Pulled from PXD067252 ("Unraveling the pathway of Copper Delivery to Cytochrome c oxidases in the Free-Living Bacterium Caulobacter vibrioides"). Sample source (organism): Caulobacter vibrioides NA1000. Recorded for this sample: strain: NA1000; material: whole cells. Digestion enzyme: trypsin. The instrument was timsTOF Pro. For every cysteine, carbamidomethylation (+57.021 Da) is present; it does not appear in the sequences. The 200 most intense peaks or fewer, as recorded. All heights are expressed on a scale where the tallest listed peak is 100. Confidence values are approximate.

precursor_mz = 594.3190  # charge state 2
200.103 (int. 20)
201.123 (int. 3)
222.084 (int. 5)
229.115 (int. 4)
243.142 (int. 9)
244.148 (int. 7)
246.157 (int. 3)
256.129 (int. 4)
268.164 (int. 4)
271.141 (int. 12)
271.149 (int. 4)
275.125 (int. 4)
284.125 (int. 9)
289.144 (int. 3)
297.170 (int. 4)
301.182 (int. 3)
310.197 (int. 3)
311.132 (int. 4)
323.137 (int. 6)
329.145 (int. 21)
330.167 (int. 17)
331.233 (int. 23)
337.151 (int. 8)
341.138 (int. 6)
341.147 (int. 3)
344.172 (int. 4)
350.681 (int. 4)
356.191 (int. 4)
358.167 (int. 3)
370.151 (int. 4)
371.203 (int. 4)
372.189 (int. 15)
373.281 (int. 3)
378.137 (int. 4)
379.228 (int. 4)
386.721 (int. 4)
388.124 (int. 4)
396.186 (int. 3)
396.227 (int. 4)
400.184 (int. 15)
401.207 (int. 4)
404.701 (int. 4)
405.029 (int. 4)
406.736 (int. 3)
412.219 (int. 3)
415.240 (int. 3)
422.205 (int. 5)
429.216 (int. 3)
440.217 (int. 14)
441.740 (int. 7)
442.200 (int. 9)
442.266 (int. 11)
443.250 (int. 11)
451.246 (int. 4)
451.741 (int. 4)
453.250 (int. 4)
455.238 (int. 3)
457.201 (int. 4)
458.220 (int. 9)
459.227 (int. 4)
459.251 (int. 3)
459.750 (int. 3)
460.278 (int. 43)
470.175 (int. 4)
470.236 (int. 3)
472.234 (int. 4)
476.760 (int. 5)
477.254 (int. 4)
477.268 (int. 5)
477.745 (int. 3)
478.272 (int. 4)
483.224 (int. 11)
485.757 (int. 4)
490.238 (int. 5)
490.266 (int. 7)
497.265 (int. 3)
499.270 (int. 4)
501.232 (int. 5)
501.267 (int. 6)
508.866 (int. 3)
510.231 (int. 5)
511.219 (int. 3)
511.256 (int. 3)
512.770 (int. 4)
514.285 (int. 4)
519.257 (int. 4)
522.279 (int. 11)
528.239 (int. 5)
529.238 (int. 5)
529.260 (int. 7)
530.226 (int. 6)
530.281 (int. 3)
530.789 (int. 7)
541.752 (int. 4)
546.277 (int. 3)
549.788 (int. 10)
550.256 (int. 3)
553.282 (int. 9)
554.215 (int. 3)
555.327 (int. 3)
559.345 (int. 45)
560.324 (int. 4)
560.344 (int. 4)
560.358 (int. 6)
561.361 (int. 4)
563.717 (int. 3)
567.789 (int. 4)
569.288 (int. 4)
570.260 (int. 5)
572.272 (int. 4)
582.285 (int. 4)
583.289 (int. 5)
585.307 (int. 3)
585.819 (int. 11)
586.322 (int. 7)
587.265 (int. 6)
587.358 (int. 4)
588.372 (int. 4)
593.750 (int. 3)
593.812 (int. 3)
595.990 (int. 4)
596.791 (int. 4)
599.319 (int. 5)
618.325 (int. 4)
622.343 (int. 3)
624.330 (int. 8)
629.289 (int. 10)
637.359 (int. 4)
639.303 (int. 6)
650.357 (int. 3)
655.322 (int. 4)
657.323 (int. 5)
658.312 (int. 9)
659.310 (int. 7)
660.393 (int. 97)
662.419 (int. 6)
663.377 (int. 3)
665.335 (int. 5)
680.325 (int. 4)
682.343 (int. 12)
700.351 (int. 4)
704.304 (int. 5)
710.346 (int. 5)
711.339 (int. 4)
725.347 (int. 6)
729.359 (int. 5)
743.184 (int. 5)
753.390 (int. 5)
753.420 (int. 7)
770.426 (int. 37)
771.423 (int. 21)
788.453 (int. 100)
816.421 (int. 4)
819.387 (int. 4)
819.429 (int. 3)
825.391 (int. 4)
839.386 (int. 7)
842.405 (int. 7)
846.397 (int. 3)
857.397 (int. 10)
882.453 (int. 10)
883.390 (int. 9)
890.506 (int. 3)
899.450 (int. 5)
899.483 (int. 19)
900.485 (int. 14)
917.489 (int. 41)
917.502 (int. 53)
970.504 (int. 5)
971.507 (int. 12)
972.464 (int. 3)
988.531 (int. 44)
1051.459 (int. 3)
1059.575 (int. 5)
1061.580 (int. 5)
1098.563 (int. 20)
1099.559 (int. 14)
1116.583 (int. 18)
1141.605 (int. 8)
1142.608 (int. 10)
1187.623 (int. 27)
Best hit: AGAAEQTVEIAK, secure, 99%
Molecular formula: C50H86N14O19
Calculated mass: 1186.6194 Da
Intensity explained: 48%
Bond coverage: 9 of 11
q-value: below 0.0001
Source protein: Uncharacterized RNA methyltransferase CC_1326 (CC_1326, Q9A8M7)
Organism: Caulobacter vibrioides
Order not fixed by the main ion series: I10-K12
Annotated peaks:
- b3, 200.103
- y2-NH3, 201.123
- b4, 271.141
- AEQ internal, 329.145
- TVE internal, 330.167
- y3, 331.233
- a5, 372.189
- b5, 400.184
- y4-H2O, 442.266
- y4-NH3, 443.250
- y8²⁺, 459.251
- y8²⁺ isotope, 459.750
- y4, 460.278
- y9-H2O²⁺, 485.757
- b6-H2O, 510.231
- b6-NH3, 511.219
- b6, 528.239
- y10²⁺, 530.281
- y11-H2O²⁺, 549.788
- y5, 559.345
- y5 isotope, 560.344
- prec-H2O²⁺, 585.307
- b7, 629.289
- y6, 660.393
- b8-H2O, 710.346
- b8-NH3, 711.339
- y7, 788.453
- b9-H2O, 839.386
- b9, 857.397
- y8-H2O, 899.483
- y8-H2O isotope, 900.485
- y8, 917.489
- y9-H2O, 970.504
- y9-NH3, 971.507
- y9, 988.531
- y10, 1059.575
- y11-H2O, 1098.563
- y11-H2O isotope, 1099.559
- y11, 1116.583
- prec, 1187.623